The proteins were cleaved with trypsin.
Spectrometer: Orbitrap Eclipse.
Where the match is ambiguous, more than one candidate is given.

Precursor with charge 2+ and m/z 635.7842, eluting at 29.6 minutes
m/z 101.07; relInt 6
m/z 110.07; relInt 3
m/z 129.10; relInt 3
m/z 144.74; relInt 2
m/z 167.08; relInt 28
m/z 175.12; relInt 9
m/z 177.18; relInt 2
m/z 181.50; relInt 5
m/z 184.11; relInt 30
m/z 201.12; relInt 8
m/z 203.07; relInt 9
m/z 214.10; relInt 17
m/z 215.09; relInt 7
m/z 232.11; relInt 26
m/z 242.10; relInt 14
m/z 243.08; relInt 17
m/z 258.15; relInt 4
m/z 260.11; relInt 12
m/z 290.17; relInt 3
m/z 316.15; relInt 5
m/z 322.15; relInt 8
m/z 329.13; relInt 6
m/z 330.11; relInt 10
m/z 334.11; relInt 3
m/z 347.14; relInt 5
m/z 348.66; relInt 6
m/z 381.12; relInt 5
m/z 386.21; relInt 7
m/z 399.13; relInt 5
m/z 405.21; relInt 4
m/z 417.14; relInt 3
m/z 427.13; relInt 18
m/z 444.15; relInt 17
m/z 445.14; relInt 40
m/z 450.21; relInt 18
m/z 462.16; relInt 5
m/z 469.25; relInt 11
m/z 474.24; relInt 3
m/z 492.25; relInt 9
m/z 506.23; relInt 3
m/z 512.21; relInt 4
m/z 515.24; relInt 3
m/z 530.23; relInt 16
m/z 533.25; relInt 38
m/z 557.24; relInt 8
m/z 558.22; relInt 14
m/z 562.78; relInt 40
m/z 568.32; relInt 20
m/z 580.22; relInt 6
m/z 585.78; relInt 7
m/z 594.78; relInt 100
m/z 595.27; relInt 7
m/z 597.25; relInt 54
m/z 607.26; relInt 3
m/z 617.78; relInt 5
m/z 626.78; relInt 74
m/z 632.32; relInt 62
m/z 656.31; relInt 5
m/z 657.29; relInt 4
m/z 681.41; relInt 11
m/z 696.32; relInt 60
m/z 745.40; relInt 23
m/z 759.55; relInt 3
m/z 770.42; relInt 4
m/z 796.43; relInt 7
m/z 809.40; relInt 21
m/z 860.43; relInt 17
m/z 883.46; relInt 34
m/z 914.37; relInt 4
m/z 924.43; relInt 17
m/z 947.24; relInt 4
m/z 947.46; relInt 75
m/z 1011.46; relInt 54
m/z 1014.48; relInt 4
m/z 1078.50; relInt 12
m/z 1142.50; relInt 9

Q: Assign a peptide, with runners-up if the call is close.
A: QMSDIVM[+15.9949]QM[+15.9949]R [very strong]

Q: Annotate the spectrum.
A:
101.07	a1
175.12	y1
203.07	int(SD)
232.11	a2
242.10	b2-H2O
243.08	b2-NH3
258.15	y2-CH4SO
260.11	b2
316.15	int(SDI)
322.15	y2
329.13	b3-H2O
330.11	b3-NH3
334.11	int(MSD)
347.14	b3
348.66	y5²⁺
386.21	y3-CH4SO
405.21	y6²⁺
444.15	b4-H2O
445.14	b4-NH3
450.21	y3
462.16	b4
474.24	y8-CH4SO²⁺
506.23	y8²⁺
533.25	y4-CH4SO
557.24	b5-H2O
558.22	b5-NH3
580.22	y4-NH3
597.25	y4
626.78	precursor-H2O²⁺
632.32	y5-CH4SO
656.31	b6-H2O
657.29	b6-NH3
696.32	y5
745.40	y6-CH4SO
809.40	y6
860.43	y7-CH4SO
924.43	y7
947.46	y8-CH4SO
1011.46	y8
1078.50	y9-CH4SO
1142.50	y9

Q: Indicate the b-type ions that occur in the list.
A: b2, b3 and b4.